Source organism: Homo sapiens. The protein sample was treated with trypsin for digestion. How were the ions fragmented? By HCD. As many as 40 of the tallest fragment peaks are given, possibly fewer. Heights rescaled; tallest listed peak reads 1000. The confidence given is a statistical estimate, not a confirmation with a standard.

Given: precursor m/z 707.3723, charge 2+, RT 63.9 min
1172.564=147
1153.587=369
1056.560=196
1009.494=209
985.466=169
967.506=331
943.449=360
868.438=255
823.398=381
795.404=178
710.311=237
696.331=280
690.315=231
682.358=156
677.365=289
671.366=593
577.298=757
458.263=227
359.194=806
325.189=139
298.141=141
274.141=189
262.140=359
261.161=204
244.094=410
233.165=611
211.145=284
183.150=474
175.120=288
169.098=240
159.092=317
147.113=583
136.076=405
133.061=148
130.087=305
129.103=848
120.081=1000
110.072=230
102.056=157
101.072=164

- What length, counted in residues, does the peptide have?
  12 residues in total.

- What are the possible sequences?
  #1 LFPLNQQDVPDK | 0.99

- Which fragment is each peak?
  y1 (147.113), y2 (262.140), y3 (359.194), y4 (458.263), y8 (943.449), y10 (1153.587), y10^2 (577.298), b2 (261.161), y1-H2O (129.103), y1-NH3 (130.087), a2 (233.165), int. PL-CO (183.150), int. PL (211.145), int. PLN (325.189), int. PLNQQD (696.331), imm. Q (101.072), imm. F (120.081)
Probably mixed in: DQYSVIFESGDR (2+), giving y1 (175.120), b2 (244.094), y6 (710.311), y7 (823.398), y9 (1009.494), y10 (1172.564)